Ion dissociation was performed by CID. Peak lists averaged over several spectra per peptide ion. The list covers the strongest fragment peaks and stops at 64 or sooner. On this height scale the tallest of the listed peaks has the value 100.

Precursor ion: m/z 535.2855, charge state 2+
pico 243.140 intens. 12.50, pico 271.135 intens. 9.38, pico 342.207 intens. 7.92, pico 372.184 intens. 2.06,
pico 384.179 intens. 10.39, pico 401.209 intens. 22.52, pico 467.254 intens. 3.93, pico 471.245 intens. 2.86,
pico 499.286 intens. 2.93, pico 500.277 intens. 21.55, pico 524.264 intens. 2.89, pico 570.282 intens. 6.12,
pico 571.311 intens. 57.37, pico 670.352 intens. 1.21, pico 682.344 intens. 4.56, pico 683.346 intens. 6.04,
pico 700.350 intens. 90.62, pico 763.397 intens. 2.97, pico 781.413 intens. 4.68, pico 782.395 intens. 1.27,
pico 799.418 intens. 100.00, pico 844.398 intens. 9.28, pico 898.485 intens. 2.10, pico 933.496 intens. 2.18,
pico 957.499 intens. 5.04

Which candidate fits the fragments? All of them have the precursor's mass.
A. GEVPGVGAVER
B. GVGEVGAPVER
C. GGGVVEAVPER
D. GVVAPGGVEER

GGGVVEAVPER, option C. b and y ions that find a matching peak: 0 for A, 3 for B, 8 for C and 1 for D.

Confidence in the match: 99%
Identified fragments: 243.140 a4 | 271.135 b4 | 384.179 y3-17 | 401.209 y3 | 500.277 y4 | 570.282 b7 | 571.311 y5 | 682.344 y6-18 | 700.350 y6 | 781.413 y7-18 | 782.395 y7-17 | 799.418 y7 | 898.485 y8